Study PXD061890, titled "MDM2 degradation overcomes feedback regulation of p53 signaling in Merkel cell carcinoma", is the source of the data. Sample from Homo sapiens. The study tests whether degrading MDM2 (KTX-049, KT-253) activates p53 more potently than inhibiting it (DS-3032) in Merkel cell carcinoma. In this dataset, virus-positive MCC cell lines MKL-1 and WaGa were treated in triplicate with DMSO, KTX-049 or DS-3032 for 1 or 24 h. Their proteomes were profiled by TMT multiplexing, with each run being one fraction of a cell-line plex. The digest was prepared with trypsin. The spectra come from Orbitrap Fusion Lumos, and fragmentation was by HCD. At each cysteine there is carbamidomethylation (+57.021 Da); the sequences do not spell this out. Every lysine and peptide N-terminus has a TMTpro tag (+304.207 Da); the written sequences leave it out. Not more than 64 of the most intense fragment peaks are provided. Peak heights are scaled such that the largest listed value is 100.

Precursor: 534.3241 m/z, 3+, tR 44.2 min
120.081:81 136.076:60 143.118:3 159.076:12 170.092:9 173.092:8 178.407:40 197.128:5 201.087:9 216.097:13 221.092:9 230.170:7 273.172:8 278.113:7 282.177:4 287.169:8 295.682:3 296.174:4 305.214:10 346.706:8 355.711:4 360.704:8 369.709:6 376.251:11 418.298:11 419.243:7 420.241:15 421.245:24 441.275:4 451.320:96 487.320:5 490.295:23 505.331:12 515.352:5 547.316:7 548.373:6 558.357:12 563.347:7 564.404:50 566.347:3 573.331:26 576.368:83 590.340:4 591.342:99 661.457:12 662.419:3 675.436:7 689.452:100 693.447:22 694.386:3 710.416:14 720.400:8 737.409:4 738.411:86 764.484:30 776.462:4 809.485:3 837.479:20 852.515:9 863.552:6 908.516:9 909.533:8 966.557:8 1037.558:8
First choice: ANTFVAELK - 0.99
Monoisotopic mass: 1599.9481 Da
Backbone bonds with an ion: 8 of 8
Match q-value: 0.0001
Protein: Malate dehydrogenase, mitochondrial (MDH2, P40926)
Residues: 177-185
Organism: Homo sapiens
Precursor neutral mass: 1599.950 Da
What each peak is: b3 591.34, y1 451.32, b4 738.41, immonium F 120.08, y2 564.40, y4 764.48, b3-18 573.33, b2 490.30, y3 693.45, b5 837.48, a4 710.42, int NT 216.10, b1 376.25, intact tag 305.21, b6 908.52, int AE 201.09, b4-18 720.40, b7 1037.56, int AE-28 173.09, a3 563.35, y3-18 675.44, y5 863.55, a5 809.49